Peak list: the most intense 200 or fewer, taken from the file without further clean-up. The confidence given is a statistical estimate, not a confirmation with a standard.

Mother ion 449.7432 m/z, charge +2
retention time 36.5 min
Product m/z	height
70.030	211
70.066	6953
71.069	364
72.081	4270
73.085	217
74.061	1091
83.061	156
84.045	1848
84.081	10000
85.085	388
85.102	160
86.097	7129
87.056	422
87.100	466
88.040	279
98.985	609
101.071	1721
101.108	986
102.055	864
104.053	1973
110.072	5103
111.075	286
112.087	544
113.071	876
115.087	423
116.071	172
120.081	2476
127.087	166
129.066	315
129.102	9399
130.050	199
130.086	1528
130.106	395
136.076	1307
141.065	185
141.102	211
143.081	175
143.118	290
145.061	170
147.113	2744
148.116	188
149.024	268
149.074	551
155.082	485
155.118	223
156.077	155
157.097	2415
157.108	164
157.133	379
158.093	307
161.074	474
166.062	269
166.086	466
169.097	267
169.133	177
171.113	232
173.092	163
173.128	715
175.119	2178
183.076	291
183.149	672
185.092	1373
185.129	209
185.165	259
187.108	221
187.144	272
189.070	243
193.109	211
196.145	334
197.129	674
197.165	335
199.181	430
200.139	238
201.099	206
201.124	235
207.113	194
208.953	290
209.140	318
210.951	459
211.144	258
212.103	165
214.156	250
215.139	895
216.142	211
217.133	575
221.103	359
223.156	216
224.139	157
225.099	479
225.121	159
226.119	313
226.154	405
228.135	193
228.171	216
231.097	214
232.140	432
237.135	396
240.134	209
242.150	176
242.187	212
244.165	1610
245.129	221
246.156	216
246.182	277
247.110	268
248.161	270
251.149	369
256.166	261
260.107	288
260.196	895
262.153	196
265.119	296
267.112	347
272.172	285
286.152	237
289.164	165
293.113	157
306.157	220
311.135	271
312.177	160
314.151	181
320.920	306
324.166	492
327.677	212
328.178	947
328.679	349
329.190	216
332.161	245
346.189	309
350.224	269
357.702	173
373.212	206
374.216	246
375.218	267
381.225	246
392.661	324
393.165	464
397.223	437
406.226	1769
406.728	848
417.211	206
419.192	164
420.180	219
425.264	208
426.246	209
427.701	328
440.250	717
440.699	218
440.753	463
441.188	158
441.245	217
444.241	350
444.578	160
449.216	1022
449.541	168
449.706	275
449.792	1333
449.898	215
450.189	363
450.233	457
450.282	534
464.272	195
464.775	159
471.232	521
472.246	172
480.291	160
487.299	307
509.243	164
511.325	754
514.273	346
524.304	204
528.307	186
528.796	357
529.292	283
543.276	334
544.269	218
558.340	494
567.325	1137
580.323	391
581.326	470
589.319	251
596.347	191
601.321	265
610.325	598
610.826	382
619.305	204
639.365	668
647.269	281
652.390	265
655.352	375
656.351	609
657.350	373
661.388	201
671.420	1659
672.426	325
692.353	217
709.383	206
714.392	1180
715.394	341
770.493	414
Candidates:
- SPFSVHPK	99%
Modifications: none
Calculated mass: 897.4709 Da
Precursor error: +1.1 ppm
Backbone bonds with an ion: 7 of 7
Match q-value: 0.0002
Precursor neutral mass: 897.472 Da
Residues the ladder does not order: none
Annotated peaks: 147.113: y1, 244.165: y2, 381.225: y3, 480.291: y4, 567.325: y5, 714.392: y6, 357.702: y6++, 406.226: y7++, 185.092: b2, 332.161: b3, 419.192: b4, 129.102: y1-H2O, 130.086: y1-NH3, 226.154: y2-H2O, 232.140: y4-NH3++, 397.223: y7-H2O++, 314.151: b3-H2O, 157.097: a2, 306.157: internal SVH-H2O, 324.166: internal SVH, 471.232: internal FSVH, 70.066: P immonium, 72.081: V immonium, 84.081: K-NH3 immonium, 101.108: K immonium, 110.072: H immonium, 120.081: F immonium, 71.069: P immonium isotope, 73.085: V immonium isotope, 85.085: K-NH3 immonium isotope, 111.075: H immonium isotope, 130.106: y1-H2O isotope, 148.116: y1 isotope, 406.728: y7++ isotope, 715.394: y6 isotope

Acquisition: The study's record names Homo sapiens and Mus musculus. Digestion was done with trypsin. Run on Q Exactive.